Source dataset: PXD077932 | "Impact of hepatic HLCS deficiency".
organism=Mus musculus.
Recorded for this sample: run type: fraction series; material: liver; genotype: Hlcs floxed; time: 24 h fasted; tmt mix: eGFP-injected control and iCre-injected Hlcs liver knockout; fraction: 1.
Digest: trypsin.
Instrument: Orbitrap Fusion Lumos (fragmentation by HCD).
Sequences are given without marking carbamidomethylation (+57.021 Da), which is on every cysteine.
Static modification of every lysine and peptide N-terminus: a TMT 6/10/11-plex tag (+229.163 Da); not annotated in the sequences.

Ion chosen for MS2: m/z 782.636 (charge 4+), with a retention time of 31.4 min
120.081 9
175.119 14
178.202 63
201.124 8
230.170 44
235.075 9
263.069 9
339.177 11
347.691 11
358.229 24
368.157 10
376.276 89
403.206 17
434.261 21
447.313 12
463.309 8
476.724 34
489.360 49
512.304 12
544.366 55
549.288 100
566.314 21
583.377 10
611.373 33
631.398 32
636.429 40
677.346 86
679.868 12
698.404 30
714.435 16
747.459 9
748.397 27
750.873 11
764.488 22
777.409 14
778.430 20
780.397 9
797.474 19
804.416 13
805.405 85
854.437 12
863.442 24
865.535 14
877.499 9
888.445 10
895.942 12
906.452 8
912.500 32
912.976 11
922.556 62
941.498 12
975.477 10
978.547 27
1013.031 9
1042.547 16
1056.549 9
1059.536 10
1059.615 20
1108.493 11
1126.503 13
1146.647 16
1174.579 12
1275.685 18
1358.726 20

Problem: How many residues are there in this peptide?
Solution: 23 residues long.

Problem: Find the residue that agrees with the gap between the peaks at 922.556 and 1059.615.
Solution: A residue mass of 137.059, that of histidine (H), matches the observed gap of 137.059.

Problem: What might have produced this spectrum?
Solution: GFDQQM[+15.9949]SSLVTEHM[+15.9949]ESHGTQFLK
Conf.: 99%

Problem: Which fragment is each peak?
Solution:
- y1, 376.276
- y2, 489.360
- y3, 636.429
- y4, 764.488
- y5, 865.535
- y6, 922.556
- y7, 1059.615
- y8, 1146.647
- y9, 1275.685
- y11++, 780.397
- b2, 434.261
- b3, 549.288
- b4, 677.346
- b5, 805.405
- b8, 1126.503
- y4-NH3, 747.459
- y10-CH4SO, 1358.726
- y11-CH4SO++, 748.397
- b6-CH4SO, 888.445
- b7-CH4SO, 975.477
- b8-H2O, 1108.493
- a5, 777.409
- SL internal, 201.124
- M[+15.9949]S internal, 235.075
- TEH internal, 368.157
- Imm-F, 120.081
- tag ion, 230.170

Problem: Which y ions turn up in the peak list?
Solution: y1, y2, y3, y4, y5, y6, y7, y8, y9 and y11.

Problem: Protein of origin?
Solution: Thioredoxin reductase 2, mitochondrial (Txnrd2, Q9JLT4), residues 255 to 277.

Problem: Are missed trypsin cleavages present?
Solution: Missed sites: 0.

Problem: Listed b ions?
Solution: b2, b3, b4, b5 and b8.